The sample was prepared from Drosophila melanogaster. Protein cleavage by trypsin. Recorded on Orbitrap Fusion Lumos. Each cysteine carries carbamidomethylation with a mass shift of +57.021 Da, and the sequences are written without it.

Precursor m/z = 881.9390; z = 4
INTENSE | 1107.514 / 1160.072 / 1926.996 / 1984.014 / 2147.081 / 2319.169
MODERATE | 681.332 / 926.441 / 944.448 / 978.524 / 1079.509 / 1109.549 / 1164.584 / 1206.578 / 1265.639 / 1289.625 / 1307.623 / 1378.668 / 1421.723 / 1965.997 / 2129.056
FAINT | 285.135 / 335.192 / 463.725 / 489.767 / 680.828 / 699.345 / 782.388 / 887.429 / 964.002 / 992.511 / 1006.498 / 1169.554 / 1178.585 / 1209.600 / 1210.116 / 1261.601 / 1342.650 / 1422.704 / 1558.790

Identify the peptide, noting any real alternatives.
FHVDSITSGYVTAYGPGLTHGVTGEPANFTISTK (0.99)

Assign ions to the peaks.
285.135 [b2] | 335.192 [y3] | 463.725 [b9-H2O^2] | 489.767 [y9^2] | 680.828 [b13-H2O^2] | 681.332 [b6-H2O] | 699.345 [b6] | 782.388 [b7-H2O] | 887.429 [b8] | 926.441 [b9-H2O] | 944.448 [b9] | 964.002 [y19^2] | 978.524 [y9] | 992.511 [y20^2] | 1079.509 [a10] | 1107.514 [b10] | 1109.549 [y22^2] | 1160.072 [y23^2] | 1164.584 [y11] | 1178.585 [a11] | 1206.578 [b11] | 1209.600 [b24^2] | 1265.639 [y12] | 1289.625 [b12-H2O] | 1307.623 [b12] | 1378.668 [b13] | 1421.723 [y14] | 1558.790 [y15] | 1926.996 [y19] | 1965.997 [y20-H2O] | 1984.014 [y20] | 2129.056 [y21-H2O] | 2147.081 [y21] | 2319.169 [y23]

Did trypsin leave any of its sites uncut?
Missed cleavages: none.

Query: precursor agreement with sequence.
Since the calculated m/z is 881.9388, the error works out to +0.3 ppm.